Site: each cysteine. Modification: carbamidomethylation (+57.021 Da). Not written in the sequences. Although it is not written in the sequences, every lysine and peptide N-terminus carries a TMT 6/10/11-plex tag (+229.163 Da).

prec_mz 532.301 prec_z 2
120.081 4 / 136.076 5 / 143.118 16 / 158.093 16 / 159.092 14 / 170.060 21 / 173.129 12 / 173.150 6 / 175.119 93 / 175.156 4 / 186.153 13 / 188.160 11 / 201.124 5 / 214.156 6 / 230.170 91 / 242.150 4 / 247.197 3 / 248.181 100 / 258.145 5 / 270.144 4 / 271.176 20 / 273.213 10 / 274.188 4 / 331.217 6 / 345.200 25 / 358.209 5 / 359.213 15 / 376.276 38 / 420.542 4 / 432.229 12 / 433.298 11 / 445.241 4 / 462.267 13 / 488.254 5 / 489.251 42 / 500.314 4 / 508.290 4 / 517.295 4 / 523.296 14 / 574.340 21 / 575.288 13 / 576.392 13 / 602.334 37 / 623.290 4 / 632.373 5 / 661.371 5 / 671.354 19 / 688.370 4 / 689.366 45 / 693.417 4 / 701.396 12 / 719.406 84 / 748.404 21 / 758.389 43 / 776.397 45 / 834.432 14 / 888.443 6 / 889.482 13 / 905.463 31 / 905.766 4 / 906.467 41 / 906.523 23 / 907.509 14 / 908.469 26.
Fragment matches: 175.119 (y1), 462.267 (y4), 632.373 (y6), 719.406 (y7), 345.200 (b1), 432.229 (b2), 489.251 (b3), 602.334 (b4), 689.366 (b5), 776.397 (b6), 889.482 (b7), 158.093 (y1-NH3), 271.176 (y2-NH3), 358.209 (y3-NH3), 445.241 (y4-NH3), 701.396 (y7-H2O), 671.354 (b5-H2O), 758.389 (b6-H2O), 574.340 (a4), 661.371 (a5), 748.404 (a6), 523.296 (parent-H2O(2+)), 173.129 (internal-IS-CO), 201.124 (internal-IS), 258.145 (internal-SGI), 230.170 (whole tag)
First choice: DSGISSIR
Probability: 0.99
Formula: C41[13C]4H79N12[15N]O16
Share of listed intensity explained: 58%
Backbone bonds with an ion: 7 of 7
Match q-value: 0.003
Peptide ends: one end was not made by the enzyme

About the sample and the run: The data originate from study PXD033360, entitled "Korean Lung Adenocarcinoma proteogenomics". Taxon: Homo sapiens. Conditions of this sample: material: lung tissue; clinical group: never-smoker lung adenocarcinoma without EGFR or ALK alteration; extract: tryptic peptides, high-pH reversed-phase fraction, global proteome; fraction: 24. Proteins were cut into peptides with trypsin. Fragmentation by HCD; spectra measured on Q Exactive.